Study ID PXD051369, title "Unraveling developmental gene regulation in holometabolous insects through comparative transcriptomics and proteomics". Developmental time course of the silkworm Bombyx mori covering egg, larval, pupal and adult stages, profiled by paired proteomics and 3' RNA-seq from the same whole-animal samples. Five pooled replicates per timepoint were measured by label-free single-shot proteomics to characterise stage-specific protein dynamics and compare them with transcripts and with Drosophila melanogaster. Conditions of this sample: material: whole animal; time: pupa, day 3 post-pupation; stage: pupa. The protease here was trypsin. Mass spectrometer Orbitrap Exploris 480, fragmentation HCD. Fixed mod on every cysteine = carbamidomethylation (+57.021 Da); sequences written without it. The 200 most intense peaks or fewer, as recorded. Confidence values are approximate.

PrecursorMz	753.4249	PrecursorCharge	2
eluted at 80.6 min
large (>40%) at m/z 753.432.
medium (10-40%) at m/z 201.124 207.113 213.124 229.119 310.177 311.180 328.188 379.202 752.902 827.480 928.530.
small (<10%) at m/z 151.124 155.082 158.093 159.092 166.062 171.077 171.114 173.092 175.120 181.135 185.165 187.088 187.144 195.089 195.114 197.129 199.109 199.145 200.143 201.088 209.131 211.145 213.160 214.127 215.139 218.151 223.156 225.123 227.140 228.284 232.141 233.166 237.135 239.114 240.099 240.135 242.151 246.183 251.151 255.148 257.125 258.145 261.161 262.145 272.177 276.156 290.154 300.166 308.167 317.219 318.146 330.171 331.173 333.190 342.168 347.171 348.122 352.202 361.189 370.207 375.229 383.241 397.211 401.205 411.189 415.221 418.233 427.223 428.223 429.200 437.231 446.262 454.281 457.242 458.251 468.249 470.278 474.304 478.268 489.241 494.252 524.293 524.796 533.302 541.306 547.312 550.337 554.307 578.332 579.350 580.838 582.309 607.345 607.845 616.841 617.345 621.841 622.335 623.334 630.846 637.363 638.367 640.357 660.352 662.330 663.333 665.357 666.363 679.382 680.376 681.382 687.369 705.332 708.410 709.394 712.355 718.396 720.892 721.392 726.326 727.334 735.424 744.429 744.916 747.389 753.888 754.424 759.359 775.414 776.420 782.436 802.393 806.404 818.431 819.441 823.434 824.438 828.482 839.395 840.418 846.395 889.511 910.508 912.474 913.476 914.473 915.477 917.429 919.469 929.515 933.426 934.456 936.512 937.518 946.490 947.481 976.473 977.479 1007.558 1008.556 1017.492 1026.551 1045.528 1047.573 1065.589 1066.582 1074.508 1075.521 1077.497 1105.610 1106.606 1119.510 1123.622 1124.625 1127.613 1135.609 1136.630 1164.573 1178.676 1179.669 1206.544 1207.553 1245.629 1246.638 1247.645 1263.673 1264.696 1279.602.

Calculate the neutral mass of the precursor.
It comes to 1504.835 Da, via (m/z − 1.00728) × 2.

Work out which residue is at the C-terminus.
Residue: lysine (K).

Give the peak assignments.
246.183 -> y_2; 383.241 -> y_3; 470.278 -> y_4; 617.345 -> y_5; 827.480 -> y_7; 928.530 -> y_8; 1065.589 -> y_9; 533.302 -> y_9 2+; 1178.676 -> y_10; 229.119 -> b_2; 328.188 -> b_3; 578.332 -> b_5; 679.382 -> b_6; 889.511 -> b_8; 1123.622 -> b_10; 630.846 -> b_11 2+; 680.376 -> b_12 2+; 1047.573 -> y_9-H2O; 524.293 -> y_9-H2O 2+; 580.838 -> y_10-H2O 2+; 310.177 -> b_3-H2O; 1105.610 -> b_10-H2O; 621.841 -> b_11-H2O 2+; 201.124 -> a_2; 550.337 -> a_5; 744.429 -> prec-H2O 2+; 744.916 -> prec-NH3 2+; 753.432 -> prec 2+; 352.202 -> internal-LHT; 582.309 -> internal-PIFSH; 524.796 -> y_9-H2O 2+ M+1; 828.482 -> y_7 M+1; 1106.606 -> b_10-H2O M+1; 1124.625 -> b_10 M+1; 1179.669 -> y_10 M+1

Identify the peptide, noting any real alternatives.
- DLVLHTPIFSHVK [0.99]

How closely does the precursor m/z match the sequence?
The deviation from the calculated m/z of 753.4274 is -3.3 ppm.

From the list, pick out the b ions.
b2, b3, b5, b6, b8, b10, b11 and b12.

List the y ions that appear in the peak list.
y2, y3, y4, y5, y7, y8, y9 and y10.

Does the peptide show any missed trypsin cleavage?
There are none.